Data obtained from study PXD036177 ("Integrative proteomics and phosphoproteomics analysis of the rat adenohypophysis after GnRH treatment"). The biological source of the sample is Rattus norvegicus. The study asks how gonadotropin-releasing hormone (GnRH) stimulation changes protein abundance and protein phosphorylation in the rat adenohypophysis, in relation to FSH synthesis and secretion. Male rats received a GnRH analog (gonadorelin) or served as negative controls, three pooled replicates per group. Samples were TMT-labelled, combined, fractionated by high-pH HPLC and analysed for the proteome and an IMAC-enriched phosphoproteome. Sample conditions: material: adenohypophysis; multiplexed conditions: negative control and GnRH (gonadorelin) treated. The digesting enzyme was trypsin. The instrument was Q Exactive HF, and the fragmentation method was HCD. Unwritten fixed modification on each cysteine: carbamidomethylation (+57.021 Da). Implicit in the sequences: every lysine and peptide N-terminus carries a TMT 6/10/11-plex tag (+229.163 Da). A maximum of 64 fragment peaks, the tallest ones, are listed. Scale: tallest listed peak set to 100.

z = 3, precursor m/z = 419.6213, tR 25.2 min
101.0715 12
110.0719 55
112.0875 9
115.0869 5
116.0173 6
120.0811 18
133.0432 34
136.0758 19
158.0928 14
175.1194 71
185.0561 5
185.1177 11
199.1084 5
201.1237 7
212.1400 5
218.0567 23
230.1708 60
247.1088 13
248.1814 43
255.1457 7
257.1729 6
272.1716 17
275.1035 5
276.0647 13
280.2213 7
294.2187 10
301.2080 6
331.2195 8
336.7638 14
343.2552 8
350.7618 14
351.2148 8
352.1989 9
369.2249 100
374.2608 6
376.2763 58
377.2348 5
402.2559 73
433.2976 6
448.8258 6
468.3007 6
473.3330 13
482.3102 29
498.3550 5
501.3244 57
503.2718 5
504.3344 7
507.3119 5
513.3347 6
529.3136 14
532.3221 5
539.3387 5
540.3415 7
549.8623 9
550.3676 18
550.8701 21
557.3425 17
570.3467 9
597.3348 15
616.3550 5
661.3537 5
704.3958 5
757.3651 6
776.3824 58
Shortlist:
1. KIPVVSR: 0.90
Elemental formula: C52[13C]8H107N13[15N]2O13
Monoisotopic mass: 1255.8382 Da
Precursor error: +3.1 ppm
Share of listed intensity explained: 18%
Bonds covered: 5 of 6
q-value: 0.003
Species: Rattus norvegicus
Residues whose order the peaks leave open: P3-V4
Peaks accounted for:
- 175.1194: y1
- 557.3425: y5
- 294.2187: b1++
- 350.7618: b2++
- 448.8258: b4++
- 498.3550: b5++
- 158.0928: y1-NH3
- 112.0875: imm R-NH3
- 230.1708: whole tag
Likely interfering peptide: TAVCDIPPR (3+, m/z 419.90): y2 272.1716, y3 369.2249, b2 402.2559, y4 482.3102, b3 501.3244, y5 597.3348, b4 661.3537, y6 757.3651, b5 776.3824